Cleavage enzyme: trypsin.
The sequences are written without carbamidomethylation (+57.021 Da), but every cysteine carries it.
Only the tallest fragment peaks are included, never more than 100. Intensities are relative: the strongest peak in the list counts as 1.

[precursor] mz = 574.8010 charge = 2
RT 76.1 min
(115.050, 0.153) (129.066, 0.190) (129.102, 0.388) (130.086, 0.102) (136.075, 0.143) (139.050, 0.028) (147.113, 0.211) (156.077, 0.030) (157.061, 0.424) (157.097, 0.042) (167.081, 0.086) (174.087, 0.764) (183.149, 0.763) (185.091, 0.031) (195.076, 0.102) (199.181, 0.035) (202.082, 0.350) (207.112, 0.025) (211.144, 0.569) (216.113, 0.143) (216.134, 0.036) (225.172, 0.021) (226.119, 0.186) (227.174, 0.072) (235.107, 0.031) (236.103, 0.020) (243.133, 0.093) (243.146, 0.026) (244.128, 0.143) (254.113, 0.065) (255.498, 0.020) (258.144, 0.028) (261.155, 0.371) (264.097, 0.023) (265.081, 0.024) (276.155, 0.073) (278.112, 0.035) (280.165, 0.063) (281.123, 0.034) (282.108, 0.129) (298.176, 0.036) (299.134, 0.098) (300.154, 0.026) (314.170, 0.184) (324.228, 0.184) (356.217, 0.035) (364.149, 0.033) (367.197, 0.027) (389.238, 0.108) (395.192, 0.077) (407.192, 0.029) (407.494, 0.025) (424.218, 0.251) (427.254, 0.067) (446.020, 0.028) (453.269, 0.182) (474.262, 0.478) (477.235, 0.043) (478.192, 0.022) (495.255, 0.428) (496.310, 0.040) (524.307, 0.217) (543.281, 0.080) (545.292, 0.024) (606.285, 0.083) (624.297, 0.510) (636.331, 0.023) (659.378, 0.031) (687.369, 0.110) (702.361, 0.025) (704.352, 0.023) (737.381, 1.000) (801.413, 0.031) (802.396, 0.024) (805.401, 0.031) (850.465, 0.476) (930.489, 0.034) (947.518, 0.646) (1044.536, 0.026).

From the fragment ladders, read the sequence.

The precursor sits at m/z 574.8010 with charge 2+, so the neutral mass is 1147.587 Da.

The y series is read from the C-terminus and starts from water plus a proton (19.018):
y1 147.113: +128.095 = K
y2 261.155: +114.042 = N
y3 424.218: +163.063 = Y
y4 495.255: +71.037 = A
y5 624.297: +129.042 = E
y6 737.381: +113.084 = L/I
y7 850.465: +113.084 = L/I
y8 947.518: +97.053 = P
MH+ - last y ion: 201.08 = a gap that may be N + S (this step gives no order)

The b series goes from the N-terminus, and its starting value is a proton (1.007):
b2 202.082: +201.075 = a gap that may be N + S (this step gives no order)
b3 299.134: +97.052 = P

From these steps alone: <201.075>PLLEAYNK. Mass does not tell L from I, so L stands for either.

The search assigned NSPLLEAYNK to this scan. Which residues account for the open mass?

201.075 = NS (calculated 201.075)
Its calculated mass is 1147.587 Da, and the precursor gives 1147.587.

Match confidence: 99%
Peak assignments: y1-H2O (129.102), y1-NH3 (130.086), imm(Y) (136.075), y1 (147.113), internal SP-CO (157.097), internal SP-H2O (167.081), a2 (174.087), internal PL-CO (183.149), internal SP (185.091), internal LL-CO (199.181), b2 (202.082), internal AY-CO (207.112), internal PL (211.144), internal LL (227.174), internal AY (235.107), internal LE (243.133), y2-H2O (243.146), y2-NH3 (244.128), y2 (261.155), internal YN (278.112), internal SPL-H2O (280.165), b3-H2O (281.123), b3-NH3 (282.108), internal SPL (298.176), b3 (299.134), internal LEA (314.170), internal PLL (324.228), internal LLE (356.217), internal EAY (364.149), b4-NH3 (395.192), y3-NH3 (407.192), y3 (424.218), internal LLEA (427.254), internal PLLE (453.269), y8 2+ (474.262), internal LEAY (477.235), internal EAYN (478.192), y4 (495.255), internal PLLEA (524.307), y5-H2O (606.285), y5 (624.297), b6-H2O (636.331), internal PLLEAY (687.369), y6 (737.381), y7 (850.465), y8-NH3 (930.489), y8 (947.518)